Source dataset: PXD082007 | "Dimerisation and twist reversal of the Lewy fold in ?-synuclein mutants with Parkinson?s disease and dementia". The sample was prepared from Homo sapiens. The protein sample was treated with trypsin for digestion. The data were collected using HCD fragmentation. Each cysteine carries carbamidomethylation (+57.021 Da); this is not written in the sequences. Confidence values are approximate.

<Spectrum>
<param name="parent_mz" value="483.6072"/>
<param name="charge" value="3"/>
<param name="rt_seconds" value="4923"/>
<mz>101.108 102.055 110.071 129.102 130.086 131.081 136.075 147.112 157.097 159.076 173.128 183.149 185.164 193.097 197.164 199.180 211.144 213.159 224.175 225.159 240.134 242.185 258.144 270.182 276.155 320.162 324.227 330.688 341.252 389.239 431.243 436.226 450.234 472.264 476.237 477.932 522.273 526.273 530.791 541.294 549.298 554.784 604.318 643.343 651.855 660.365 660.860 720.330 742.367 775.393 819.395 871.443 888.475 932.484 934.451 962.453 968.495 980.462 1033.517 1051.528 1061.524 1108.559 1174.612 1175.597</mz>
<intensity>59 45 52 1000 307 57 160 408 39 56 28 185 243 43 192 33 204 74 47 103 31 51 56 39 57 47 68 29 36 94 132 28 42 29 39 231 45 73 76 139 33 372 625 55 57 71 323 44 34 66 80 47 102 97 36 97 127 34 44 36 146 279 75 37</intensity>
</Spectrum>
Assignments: y1 +K 147.112, y2 +E 276.155, y3 +L 389.239, y5 +RN[Deamidated] 660.365, y5++ 330.688, y6 +D 775.393, y7 +L 888.475, y8++ +Y 526.273, y9 +G 1108.559, y9++ 554.784, y10++ +V 604.318, y11++ +L 660.860, b2 +KL 242.185, b3 +V 341.252, b9++ 530.791, b11++ +LE 651.855, y1-H2O 129.102, y1-NH3 130.086, y2-H2O 258.144, y5-NH3 643.343, y7-NH3 871.443, y7-NH3++ 436.226, b2-H2O 224.175, b2-NH3 225.159, b3-NH3 324.227, b9-NH3++ 522.273, a1 101.108, precursor-NH3+++ 477.932, internal VG 157.097, internal LV-CO 185.164, internal LV 213.159, internal LVG 270.182, internal VGY 320.162, immonium E 102.055, immonium Y 136.075
Plausible peptides:
  KLVGYLDRN[Deamidated]LEK (99%)
Mods: deamidation on N9; Molecular formula: C65H109N17O20; Calculated monoisotopic mass: 1447.8035 Da; Intensity explained: 71%; Backbone bonds with an ion: 10 of 11; Species: Homo sapiens; Neutral mass: 1447.800 Da; Order not fixed by the main ion series: R8-N9